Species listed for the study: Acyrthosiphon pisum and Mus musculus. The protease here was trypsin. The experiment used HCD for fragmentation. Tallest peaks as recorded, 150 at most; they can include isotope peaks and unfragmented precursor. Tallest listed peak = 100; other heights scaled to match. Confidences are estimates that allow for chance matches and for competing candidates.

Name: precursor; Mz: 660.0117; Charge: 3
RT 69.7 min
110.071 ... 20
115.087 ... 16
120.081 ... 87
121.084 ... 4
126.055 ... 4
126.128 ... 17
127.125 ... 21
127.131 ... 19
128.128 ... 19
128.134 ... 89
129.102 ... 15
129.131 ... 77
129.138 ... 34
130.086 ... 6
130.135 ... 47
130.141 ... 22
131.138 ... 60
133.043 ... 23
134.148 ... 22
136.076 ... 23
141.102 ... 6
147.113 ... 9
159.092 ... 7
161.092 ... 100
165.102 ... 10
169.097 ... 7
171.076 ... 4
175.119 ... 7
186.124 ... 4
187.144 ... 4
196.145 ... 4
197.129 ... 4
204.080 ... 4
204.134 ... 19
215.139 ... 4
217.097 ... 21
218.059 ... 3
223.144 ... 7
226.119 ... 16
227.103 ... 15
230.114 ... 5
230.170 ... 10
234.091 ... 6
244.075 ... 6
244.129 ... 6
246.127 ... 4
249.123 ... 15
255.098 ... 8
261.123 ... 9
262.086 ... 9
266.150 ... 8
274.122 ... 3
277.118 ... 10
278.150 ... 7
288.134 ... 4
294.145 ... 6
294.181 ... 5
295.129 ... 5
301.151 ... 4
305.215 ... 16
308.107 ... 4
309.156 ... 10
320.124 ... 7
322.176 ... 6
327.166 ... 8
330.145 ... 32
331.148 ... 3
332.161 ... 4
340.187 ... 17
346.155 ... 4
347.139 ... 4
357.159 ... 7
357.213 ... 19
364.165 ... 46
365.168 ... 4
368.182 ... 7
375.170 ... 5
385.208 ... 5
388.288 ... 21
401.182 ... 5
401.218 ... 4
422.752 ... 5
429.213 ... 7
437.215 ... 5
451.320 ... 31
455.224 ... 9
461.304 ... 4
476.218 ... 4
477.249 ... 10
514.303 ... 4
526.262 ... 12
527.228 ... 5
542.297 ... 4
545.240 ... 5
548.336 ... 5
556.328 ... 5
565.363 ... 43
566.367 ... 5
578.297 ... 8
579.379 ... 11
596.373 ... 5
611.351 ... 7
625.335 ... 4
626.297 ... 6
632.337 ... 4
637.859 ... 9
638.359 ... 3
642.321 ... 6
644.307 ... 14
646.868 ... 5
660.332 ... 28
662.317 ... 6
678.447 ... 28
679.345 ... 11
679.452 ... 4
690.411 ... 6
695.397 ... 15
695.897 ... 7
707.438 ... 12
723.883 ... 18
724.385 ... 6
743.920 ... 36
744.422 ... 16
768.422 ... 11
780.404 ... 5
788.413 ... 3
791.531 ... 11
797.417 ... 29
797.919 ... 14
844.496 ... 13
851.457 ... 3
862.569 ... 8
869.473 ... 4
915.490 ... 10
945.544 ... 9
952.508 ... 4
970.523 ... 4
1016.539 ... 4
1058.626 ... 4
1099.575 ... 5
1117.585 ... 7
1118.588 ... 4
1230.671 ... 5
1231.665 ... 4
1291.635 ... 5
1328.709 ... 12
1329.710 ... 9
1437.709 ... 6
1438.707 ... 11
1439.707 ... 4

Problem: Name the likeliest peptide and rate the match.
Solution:
  (+42.01)-AFC(+57.02)APPAYLTHQQK(+304.21), secure, 99%

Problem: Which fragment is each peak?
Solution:
110.071	Imm-H
120.081	Imm-F
121.084	Imm-F isotope
126.128	reporter
127.125	reporter
127.131	reporter
128.128	reporter
128.134	reporter
129.131	reporter
129.138	reporter
130.135	reporter
130.141	reporter
131.138	reporter
133.043	Imm-C(cam)
134.148	reporter
136.076	Imm-Y
261.123	b2
266.150	internal APP
305.215	tag ion
332.161	internal PAY
422.752	y4 2+
429.213	internal PPAY
451.320	y1
542.297	internal PPAYL
579.379	y2
611.351	y7 2+
637.859	y8-H2O 2+
638.359	y8-H2O 2+ isotope
646.868	y8 2+
690.411	y3-NH3
695.397	y9 2+
695.897	y9 2+ isotope
707.438	y3
743.920	y10 2+
744.422	y10 2+ isotope
844.496	y4
945.544	y5
1058.626	y6

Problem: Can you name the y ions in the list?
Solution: y1, y2, y3, y4, y5, y6, y7, y8, y9 and y10.